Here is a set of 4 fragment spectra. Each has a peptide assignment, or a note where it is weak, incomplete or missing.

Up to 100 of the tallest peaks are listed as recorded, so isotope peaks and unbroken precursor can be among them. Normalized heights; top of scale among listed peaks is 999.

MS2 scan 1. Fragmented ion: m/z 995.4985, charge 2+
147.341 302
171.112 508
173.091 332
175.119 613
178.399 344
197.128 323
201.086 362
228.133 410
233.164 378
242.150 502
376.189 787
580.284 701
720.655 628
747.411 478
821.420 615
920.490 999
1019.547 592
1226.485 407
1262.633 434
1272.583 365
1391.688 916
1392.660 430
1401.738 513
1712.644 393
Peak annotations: y1 +R at 175.119, y4 +TW[Trp->Kynurenin]N at 580.284, y6 +QI at 821.420, y7 +V at 920.490, y8 +V at 1019.547, y10 +NE at 1262.633, y11 +E at 1391.688, b2 +GL at 171.112, b3 +A at 242.150, int AE-CO at 173.091, int AE at 201.086, int VQ at 228.133
Match: GLAEDIENEVVQITW[Trp->Kynurenin]NR (probable)

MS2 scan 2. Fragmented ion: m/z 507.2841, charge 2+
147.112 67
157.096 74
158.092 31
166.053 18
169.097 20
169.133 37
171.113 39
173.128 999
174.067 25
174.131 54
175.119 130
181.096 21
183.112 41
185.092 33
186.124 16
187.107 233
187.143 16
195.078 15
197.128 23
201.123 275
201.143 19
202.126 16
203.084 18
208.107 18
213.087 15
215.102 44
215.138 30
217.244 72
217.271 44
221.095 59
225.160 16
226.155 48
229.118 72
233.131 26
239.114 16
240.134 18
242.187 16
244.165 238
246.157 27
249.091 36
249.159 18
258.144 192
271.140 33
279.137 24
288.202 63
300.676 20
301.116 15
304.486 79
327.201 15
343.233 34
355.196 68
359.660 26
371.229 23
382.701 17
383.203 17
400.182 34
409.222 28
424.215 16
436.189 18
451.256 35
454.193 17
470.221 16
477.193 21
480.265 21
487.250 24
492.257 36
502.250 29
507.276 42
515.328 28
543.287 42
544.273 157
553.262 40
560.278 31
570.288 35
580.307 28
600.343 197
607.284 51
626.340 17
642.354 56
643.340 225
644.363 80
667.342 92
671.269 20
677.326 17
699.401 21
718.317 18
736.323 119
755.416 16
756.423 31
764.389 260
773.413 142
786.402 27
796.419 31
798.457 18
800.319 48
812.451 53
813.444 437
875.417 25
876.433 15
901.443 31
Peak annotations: y1 +K at 147.112, y2 +P at 244.165, y4 +N[Deamidated]Q at 487.250, y5 +G at 544.273, y6 +V at 643.340, y7 +I at 756.423, y8 +G at 813.444, b2 +TV at 201.123, b3 +G at 258.144, b4 +I at 371.229, y2-H2O at 226.155, y3-NH3 at 355.196, y4-NH3 at 470.221, y8-NH3 at 796.419, b2-H2O at 183.112, b3-H2O at 240.134, a2 at 173.128, a4 at 343.233, int VG at 157.096, int GI at 171.113, int GN[Deamidated]Q at 301.116, int GIVG at 327.201, int VGN[Deamidated]Q at 400.182, a2 13C at 174.131, b2 13C at 202.126
Match: TVGIVGN[Deamidated]QPK (uncertain); TVGIVGNQ[Deamidated]PK (uncertain)
Positional isomers that this scan does not fully resolve.

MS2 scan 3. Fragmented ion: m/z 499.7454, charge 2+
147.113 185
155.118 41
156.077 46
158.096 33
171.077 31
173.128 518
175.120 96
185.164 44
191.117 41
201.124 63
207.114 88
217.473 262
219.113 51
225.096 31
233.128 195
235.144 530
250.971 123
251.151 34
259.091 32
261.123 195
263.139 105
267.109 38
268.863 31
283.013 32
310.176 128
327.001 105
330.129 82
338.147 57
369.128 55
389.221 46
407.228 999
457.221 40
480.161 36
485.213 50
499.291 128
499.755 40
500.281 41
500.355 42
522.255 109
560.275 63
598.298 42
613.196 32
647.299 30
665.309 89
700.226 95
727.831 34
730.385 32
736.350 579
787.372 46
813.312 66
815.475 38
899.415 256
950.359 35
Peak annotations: y1 +K at 147.113, y2 +Y at 310.176, y3 +P at 407.228, y4 +D at 522.255, y5 +E[Methyl] at 665.309, y6 +A at 736.350, y7 +Y at 899.415, b2 +VY at 263.139, y3-H2O at 389.221, y5-H2O at 647.299, a2 at 235.144, int PY-CO at 233.128, int E[Methyl]D at 259.091, int PY at 261.123, int AE[Methyl]D at 330.129
Match: VYAE[Methyl]DPYK (probable)

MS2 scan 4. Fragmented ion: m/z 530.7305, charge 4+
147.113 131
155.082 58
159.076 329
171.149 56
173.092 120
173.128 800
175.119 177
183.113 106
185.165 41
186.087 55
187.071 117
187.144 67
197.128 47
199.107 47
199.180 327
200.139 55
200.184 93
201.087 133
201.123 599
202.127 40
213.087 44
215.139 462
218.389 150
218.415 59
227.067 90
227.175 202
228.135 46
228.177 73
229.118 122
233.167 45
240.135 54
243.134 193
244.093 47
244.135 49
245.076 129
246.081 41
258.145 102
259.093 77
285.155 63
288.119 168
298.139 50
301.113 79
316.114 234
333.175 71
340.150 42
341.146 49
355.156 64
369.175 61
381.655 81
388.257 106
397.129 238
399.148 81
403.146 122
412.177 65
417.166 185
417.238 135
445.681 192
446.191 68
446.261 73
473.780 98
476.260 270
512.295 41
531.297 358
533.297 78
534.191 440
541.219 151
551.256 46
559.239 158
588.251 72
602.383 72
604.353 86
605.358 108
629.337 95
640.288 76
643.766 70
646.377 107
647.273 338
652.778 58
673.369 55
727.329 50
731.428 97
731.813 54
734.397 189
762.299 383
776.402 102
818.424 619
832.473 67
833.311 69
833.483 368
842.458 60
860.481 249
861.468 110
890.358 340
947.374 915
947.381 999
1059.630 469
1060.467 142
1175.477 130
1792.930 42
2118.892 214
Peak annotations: y1 +R at 175.119, y2 +C[+119.0041] at 397.129, y3 +H at 534.191, y4 +L at 647.273, y5 +D at 762.299, y5 2+ at 381.655, y6 2+ +A at 417.166, y7 +G at 890.358, y7 2+ at 445.681, y8 +G at 947.381, y9 +L at 1060.467, y10 +D at 1175.477, y10 2+ at 588.251, y11 2+ +E at 652.778, y13 2+ +SA at 731.813, b6 at 559.239, y11-H2O 2+ at 643.766, b5-H2O at 412.177, b6-H2O at 541.219, b7-H2O at 640.288, b8-H2O at 727.329, int GGA at 186.087, int LGG at 228.135, int VSA-H2O at 240.135, int GAD at 244.093, int VSA at 258.145, int TGE at 288.119, int GGAD at 301.113, int GEE at 316.114, int SAED at 403.146
Match: AATGEEVSAEDLGGADLHC[+119.0041]R (uncertain)

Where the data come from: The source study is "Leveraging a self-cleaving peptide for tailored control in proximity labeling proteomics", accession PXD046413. Material from Homo sapiens was analysed. Proteins were cut into peptides with trypsin. What were the spectra measured on? Q Exactive HF. Multiply charged fragments may be listed at their singly charged m/z, since the data were charge-deconvoluted.